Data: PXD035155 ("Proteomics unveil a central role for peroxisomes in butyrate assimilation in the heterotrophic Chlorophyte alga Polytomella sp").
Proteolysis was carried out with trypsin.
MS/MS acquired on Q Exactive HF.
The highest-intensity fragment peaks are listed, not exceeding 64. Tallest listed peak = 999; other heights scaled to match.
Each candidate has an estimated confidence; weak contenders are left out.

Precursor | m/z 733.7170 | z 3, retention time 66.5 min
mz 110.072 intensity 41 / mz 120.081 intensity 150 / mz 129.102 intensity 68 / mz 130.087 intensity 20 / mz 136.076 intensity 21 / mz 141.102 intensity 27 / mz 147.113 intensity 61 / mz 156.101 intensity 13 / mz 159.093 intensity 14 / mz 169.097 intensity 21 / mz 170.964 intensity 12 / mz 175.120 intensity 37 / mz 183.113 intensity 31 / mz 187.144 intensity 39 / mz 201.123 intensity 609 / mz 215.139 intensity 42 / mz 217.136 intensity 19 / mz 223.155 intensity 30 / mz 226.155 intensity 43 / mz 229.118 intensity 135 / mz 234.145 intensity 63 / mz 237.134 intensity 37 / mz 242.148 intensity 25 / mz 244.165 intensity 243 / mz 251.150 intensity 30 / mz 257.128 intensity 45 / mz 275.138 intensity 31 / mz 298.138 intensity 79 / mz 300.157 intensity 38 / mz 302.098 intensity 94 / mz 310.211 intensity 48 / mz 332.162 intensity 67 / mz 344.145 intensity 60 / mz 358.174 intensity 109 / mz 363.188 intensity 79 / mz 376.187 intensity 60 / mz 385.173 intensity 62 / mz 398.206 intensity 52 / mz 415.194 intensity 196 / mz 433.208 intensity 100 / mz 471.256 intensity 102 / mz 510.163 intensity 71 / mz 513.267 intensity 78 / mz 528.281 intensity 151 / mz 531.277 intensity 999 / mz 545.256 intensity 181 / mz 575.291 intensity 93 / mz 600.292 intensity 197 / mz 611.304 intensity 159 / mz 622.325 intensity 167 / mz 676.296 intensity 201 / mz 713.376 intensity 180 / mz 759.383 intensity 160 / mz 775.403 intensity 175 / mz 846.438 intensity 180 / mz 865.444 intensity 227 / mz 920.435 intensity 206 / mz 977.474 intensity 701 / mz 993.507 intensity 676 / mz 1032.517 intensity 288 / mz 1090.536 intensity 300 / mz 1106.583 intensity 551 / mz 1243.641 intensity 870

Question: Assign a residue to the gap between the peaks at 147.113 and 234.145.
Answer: The separation is 87.032, consistent with serine (S) at residue mass 87.032.

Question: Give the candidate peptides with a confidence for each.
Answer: DLDDALTLVHLFAMLPAESK
Posterior probability: 0.99

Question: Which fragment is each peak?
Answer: 110.072 imm H | 120.081 imm F | 129.102 y(1)-H2O | 130.087 y(1)-NH3 | 141.102 internal PA-CO | 147.113 y(1) | 169.097 internal PA | 187.144 internal LT-CO | 201.123 a(2) | 215.139 internal LT | 223.155 internal HL-CO | 229.118 b(2) | 234.145 y(2) | 237.134 internal VH | 251.150 internal HL | 298.138 internal PAE | 300.157 internal DAL | 302.098 internal DDA | 344.145 b(3) | 363.188 y(3) | 385.173 internal PAES | 513.267 y(5)-H2O | 531.277 y(5) | 622.325 y(11)++ | 775.403 y(7) | 846.438 y(8) | 993.507 y(9) | 1106.583 y(10) | 1243.641 y(11)